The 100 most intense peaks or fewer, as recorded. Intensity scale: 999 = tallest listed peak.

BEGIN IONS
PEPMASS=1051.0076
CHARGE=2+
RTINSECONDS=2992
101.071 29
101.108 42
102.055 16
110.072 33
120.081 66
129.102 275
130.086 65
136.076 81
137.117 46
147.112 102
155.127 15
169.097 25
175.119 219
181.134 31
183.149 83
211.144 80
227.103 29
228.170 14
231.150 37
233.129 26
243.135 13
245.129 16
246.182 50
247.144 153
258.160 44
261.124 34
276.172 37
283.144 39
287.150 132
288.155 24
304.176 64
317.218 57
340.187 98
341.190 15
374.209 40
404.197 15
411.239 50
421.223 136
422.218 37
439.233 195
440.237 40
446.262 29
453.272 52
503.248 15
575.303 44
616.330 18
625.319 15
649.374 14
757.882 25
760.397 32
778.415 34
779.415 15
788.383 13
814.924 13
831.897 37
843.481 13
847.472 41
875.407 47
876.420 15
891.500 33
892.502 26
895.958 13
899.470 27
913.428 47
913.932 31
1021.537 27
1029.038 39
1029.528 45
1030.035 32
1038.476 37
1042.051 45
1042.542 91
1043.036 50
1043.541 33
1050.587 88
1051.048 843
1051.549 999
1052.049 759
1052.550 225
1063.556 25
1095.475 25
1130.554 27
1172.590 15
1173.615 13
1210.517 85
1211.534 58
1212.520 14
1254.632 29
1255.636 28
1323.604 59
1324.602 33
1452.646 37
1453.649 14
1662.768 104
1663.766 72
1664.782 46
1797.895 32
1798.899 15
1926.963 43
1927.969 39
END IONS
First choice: KFYPLEID(+57.02)YGQDEEAVK
Probability: 75%
Measured neutral mass: 2100.001 Da
Annotation: 147.112 y(1), 246.182 y(2), 317.218 y(3), 446.262 y(4), 575.303 y(5), 875.407 y(8), 1038.476 y(9), 1210.517 y(10), 1323.604 y(11), 1452.646 y(12), 1662.768 y(14), 831.897 y(14)(2+), 913.428 y(15)(2+), 276.172 b(2), 439.233 b(3), 649.374 b(5), 778.415 b(6), 891.500 b(7), 1063.556 b(8), 129.102 y(1)-18, 130.086 y(1)-17, 228.170 y(2)-18, 258.160 b(2)-18, 421.223 b(3)-18, 760.397 b(6)-18, 101.108 a(1), 411.239 a(3), 340.187 int(PLE), 374.209 int(YPL), 453.272 int(PLEI), 503.248 int(YPLE), 625.319 int(PLEID(+57.02)), 788.383 int(PLEID(+57.02)Y), 101.071 imm(Q), 102.055 imm(E), 120.081 imm(F), 136.076 imm(Y), 341.190 int(PLE) isotope, 440.237 b(3) isotope, 779.415 b(6) isotope, 892.502 b(7) isotope, 913.932 y(15)(2+) isotope, 1324.602 y(11) isotope, 1453.649 y(12) isotope, 1663.766 y(14) isotope, 1664.782 y(14) 2nd isotope

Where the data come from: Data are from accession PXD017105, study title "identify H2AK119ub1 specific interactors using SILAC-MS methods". The sample was sourced from Homo sapiens. Conditions of this sample: strain: HEK293T; material: nuclear extract pull-down; extract: mononucleosome pull-down, in-gel digest; bait: H2AK119ub1 mononucleosome and unmodified H2A mononucleosome mixed. The sample was digested using trypsin. The mass spectrometer used was Q Exactive, with HCD as the fragmentation method.